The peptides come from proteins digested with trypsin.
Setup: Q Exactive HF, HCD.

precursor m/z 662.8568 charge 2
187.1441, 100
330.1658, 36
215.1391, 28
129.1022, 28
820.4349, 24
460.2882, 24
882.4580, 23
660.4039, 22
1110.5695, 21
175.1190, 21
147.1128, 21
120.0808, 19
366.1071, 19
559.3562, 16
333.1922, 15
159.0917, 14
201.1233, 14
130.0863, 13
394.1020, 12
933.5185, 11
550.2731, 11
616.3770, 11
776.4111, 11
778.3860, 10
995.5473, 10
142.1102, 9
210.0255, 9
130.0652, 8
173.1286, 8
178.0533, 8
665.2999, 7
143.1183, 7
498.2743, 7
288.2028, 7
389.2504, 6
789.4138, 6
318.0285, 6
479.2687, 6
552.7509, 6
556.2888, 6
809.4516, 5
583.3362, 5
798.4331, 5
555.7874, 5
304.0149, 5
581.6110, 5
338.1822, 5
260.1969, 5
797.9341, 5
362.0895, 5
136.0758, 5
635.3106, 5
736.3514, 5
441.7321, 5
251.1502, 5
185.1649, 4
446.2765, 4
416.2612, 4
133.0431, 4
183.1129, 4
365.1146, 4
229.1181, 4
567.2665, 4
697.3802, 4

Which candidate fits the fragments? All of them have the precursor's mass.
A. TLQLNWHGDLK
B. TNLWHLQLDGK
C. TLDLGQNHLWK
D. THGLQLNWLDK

C, TLDLGQNHLWK. Totals of matched b and y ions: 5 for A, 1 for B, 13 for C and 2 for D.

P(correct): 99%
Peak assignments:
187.14 a2
330.17 b3
215.14 b2
129.10 y1-H2O
882.46 y7
1110.57 y9
147.11 y1
333.19 y2
159.09 W immonium
201.12 internal LD-CO
130.09 y1-NH3
995.55 y8
498.27 y8 2+
556.29 y9 2+ iso1
583.34 y4
555.79 y9 2+
441.73 y7 2+
251.15 internal HL
446.28 y3
229.12 internal LD
697.38 y5